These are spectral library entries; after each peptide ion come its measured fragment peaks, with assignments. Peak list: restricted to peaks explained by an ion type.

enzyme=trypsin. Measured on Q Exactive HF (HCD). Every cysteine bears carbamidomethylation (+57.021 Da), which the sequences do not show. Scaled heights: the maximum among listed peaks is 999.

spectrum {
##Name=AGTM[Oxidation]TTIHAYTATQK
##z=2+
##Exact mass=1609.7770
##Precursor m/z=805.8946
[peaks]
- 1336.619 (63) [b13];
- 1234.643 (215) [y11];
- 1164.531 (46) [b11];
- 1133.594 (210) [y10];
- 1063.488 (59) [b10];
- 1032.555 (241) [y9];
- 999.484 (53) [b10-CH4SO];
- 919.462 (743) [y8];
- 900.424 (126) [b9];
- 829.387 (161) [b8];
- 796.889 (418) [parent-H2O^2];
- 782.404 (352) [y7];
- 773.898 (999) [parent-CH4SO^2];
- 770.382 (60) [y14^2];
- 764.400 (39) [y7-H2O];
- 741.861 (99) [y13^2];
- 711.370 (233) [y6];
- 691.340 (152) [y12^2];
- 682.335 (36) [y12-H2O^2];
- 674.319 (112) [b7-H2O];
- 659.340 (51) [y12-CH4SO^2];
- 609.281 (42) [b12-H2O^2];
- 573.762 (39) [b11-H2O^2];
- 561.235 (164) [b6-H2O];
- 548.304 (228) [y5];
- 447.255 (165) [y4];
- 377.147 (42) [b4];
- 376.218 (312) [y3];
- 359.137 (111) [b4-H2O];
- 313.150 (41) [b4-CH4SO];
- 275.171 (197) [y2];
- 258.145 (274) [y2-NH3];
- 257.160 (147) [y2-H2O];
- 249.091 (52) [TM[Oxidation] internal];
- 230.114 (226) [b3];
- 212.103 (126) [b3-H2O];
- 147.113 (286) [y1];
- 130.086 (127) [y1-NH3];
- 129.102 (288) [y1-H2O];
- 101.071 (106) [a2]
}
Chance of being right: 99%

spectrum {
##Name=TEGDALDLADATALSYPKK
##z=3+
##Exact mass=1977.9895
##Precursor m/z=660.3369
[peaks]
- 1392.739 (84) [y13];
- 1164.622 (236) [y11];
- 1093.585 (306) [y10];
- 978.557 (136) [y9];
- 907.531 (165) [y8];
- 875.458 (198) [y17^2 M+1];
- 874.960 (149) [y17^2];
- 806.478 (156) [y7];
- 735.439 (176) [y6];
- 702.291 (141) [b7];
- 696.870 (30) [y13^2];
- 684.289 (22) [b7-H2O];
- 639.357 (25) [y12^2];
- 622.352 (181) [y5];
- 587.264 (25) [b6];
- 547.296 (28) [y10^2];
- 535.321 (108) [y4];
- 474.179 (48) [b5];
- 456.174 (26) [b5-H2O];
- 415.183 (33) [DALD internal];
- 372.260 (425) [y3];
- 368.226 (24) [y6^2];
- 357.176 (27) [GDAL internal];
- 354.252 (24) [y3-H2O];
- 300.156 (163) [DAL internal];
- 288.118 (30) [b3];
- 270.107 (28) [b3-H2O];
- 244.092 (155) [GDA internal];
- 231.098 (530) [b2];
- 229.117 (28) [LD internal];
- 226.154 (150) [PK internal];
- 203.103 (999) [a2];
- 201.123 (34) [LS internal];
- 187.071 (85) [EG internal];
- 185.128 (41) [AL internal];
- 159.077 (40) [EG-CO internal];
- 147.112 (41) [y1];
- 136.076 (24) [Imm-Y];
- 129.102 (42) [y1-H2O];
- 102.055 (24) [Imm-E]
}
Chance of being right: 99%

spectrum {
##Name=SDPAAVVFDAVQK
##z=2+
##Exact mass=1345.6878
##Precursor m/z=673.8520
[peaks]
- 1144.643 (109) [y11];
- 976.545 (480) [y9];
- 905.510 (680) [y8];
- 806.441 (999) [y7];
- 707.372 (483) [y6];
- 640.330 (90) [b7];
- 572.824 (544) [y11^2];
- 560.303 (170) [y5];
- 541.263 (319) [b6];
- 523.248 (124) [b6-H2O];
- 445.278 (202) [y4];
- 442.194 (535) [b5];
- 438.270 (160) [PAAVV internal];
- 433.207 (45) [VFDA internal];
- 424.183 (124) [b5-H2O];
- 414.196 (39) [a5];
- 374.239 (79) [y3];
- 371.155 (170) [b4];
- 355.163 (31) [DPAA internal];
- 353.145 (40) [b4-H2O];
- 343.160 (84) [a4];
- 339.203 (412) [PAAV internal];
- 300.118 (152) [b3];
- 299.172 (31) [AVQ internal];
- 275.171 (165) [y2];
- 270.181 (50) [AVV internal];
- 258.144 (112) [y2-NH3];
- 257.161 (108) [y2-H2O];
- 242.150 (96) [AAV internal];
- 240.134 (589) [PAA internal];
- 228.133 (31) [VQ internal];
- 203.067 (94) [b2];
- 175.071 (39) [a2];
- 171.113 (46) [AV internal];
- 169.097 (501) [PA internal];
- 147.113 (109) [y1];
- 141.102 (209) [PA-CO internal];
- 129.102 (99) [y1-H2O];
- 120.081 (47) [Imm-F]
}
Chance of being right: 99%

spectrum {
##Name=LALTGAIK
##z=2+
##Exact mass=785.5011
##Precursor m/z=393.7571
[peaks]
- 673.426 (713) [y7];
- 602.387 (999) [y6];
- 489.304 (339) [y5];
- 388.256 (132) [y4];
- 343.198 (267) [ALTG internal];
- 260.197 (92) [y2];
- 230.112 (104) [TGA internal];
- 185.129 (623) [b2];
- 157.134 (742) [a2];
- 147.113 (352) [y1];
- 130.086 (63) [y1-NH3];
- 129.102 (311) [y1-H2O]
}
Chance of being right: 99%

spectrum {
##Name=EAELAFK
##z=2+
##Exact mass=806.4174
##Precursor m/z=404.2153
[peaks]
- 678.381 (64) [y6];
- 607.345 (290) [y5];
- 589.335 (248) [y5-H2O];
- 496.239 (32) [b5-H2O];
- 478.303 (481) [y4];
- 425.203 (133) [b4-H2O];
- 365.218 (999) [y3];
- 314.169 (37) [AEL internal];
- 312.119 (317) [b3-H2O];
- 296.159 (27) [AEL-H2O internal];
- 294.181 (802) [y2];
- 276.171 (94) [y2-H2O];
- 243.132 (69) [EL internal];
- 201.086 (79) [b2];
- 185.129 (26) [LA internal];
- 183.076 (439) [b2-H2O];
- 173.092 (153) [a2];
- 147.113 (619) [y1];
- 130.086 (220) [y1-NH3];
- 129.102 (281) [y1-H2O];
- 120.081 (175) [Imm-F];
- 102.055 (306) [a1]
}
Chance of being right: 99%